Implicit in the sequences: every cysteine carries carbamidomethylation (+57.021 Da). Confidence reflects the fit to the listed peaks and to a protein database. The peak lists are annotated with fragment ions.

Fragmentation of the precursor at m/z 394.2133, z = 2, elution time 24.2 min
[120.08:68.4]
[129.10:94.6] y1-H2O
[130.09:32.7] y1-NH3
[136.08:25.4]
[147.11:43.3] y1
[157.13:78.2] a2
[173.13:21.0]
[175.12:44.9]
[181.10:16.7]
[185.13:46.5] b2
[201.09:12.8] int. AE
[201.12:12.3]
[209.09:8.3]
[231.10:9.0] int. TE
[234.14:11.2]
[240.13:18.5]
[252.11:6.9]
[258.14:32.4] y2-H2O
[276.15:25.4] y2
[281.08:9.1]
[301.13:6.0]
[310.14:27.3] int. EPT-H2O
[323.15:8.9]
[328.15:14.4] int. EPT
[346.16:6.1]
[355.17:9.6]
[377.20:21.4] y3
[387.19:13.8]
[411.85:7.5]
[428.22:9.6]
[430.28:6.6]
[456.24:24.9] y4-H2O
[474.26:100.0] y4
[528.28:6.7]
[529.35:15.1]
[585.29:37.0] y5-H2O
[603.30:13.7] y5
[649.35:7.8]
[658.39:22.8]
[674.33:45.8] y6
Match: LAEPTEK
Conf.: high
Formula: C34H58N8O13
Monoisotopic mass: 786.4123 Da
Mass error: -0.4 ppm
Matched intensity: 64%
Backbone bonds with an ion: 6 of 6
Taxon: Homo sapiens
Order not shown by the fragments: none

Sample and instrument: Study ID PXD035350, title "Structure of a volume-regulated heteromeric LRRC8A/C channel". Species listed for the study: Homo sapiens and Mus musculus. Protein digestion was performed with trypsin. The mass spectrometer was Orbitrap Exploris 480.